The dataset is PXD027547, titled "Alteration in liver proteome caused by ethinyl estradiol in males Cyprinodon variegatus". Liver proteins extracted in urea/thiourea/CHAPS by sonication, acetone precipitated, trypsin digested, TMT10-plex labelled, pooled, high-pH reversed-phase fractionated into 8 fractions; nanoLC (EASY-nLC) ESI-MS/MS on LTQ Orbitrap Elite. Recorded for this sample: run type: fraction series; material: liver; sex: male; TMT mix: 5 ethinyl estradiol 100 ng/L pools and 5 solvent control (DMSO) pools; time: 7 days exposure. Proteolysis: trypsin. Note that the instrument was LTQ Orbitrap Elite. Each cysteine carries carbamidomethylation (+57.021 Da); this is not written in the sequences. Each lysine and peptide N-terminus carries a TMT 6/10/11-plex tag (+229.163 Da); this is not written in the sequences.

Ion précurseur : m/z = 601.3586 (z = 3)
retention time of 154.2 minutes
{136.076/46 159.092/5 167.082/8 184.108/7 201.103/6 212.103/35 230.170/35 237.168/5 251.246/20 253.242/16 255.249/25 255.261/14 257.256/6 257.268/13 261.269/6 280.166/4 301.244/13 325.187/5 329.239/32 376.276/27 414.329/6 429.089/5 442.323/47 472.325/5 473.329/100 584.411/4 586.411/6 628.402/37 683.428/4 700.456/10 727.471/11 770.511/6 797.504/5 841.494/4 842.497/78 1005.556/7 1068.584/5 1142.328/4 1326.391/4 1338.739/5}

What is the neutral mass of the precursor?
Taking the proton mass 1.00728 off the m/z and then multiplying by 3 gives 1801.054 Da.

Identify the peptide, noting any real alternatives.
VIWVDYPNLPK
Match probability: 99%
Not ruled out: nothing close

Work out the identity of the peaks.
{"473.329": "y2", "842.497": "b5", "442.323": "b2", "136.076": "imm. Y", "628.402": "b3", "212.103": "int(PN)", "230.170": "intact tag", "329.239": "b1", "376.276": "y1", "301.244": "a1", "727.471": "b4", "700.456": "y4", "184.108": "int(PN-CO)", "1005.556": "b6", "414.329": "a2", "586.411": "y3", "797.504": "y5", "159.092": "imm. W", "325.187": "int(PNL)", "237.168": "y2^2", "683.428": "y4-NH3"}

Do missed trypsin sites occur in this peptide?
None present.